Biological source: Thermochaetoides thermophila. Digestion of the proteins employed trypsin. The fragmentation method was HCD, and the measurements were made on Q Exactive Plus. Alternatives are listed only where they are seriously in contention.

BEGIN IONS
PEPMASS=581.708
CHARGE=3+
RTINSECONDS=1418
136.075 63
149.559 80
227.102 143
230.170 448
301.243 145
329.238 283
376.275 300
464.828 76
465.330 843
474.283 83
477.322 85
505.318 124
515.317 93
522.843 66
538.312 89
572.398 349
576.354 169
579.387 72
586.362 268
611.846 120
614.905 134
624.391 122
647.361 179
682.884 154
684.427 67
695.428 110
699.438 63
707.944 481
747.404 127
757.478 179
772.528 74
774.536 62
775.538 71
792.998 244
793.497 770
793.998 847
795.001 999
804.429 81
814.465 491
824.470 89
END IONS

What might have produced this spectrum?
[TMT6plex]-VWALDK[TMT6plex]PVK[TMT6plex] - 99%

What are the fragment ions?
376.275 is y_1; 572.398 is y_3; 465.330 is y_4^2+; 522.843 is y_5^2+; 579.387 is y_6^2+; 614.905 is y_7^2+; 707.944 is y_8^2+; 329.238 is b_1; 515.317 is b_2; 699.438 is b_4; 814.465 is b_5; 684.427 is b_8^2+; 301.243 is a_1; 230.170 is cleaved tag

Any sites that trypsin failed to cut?
It has none.

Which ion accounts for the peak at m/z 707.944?
The peak at m/z 707.944 is y_8^2+: the last 8 residues (WALDKPVK), charge 2+.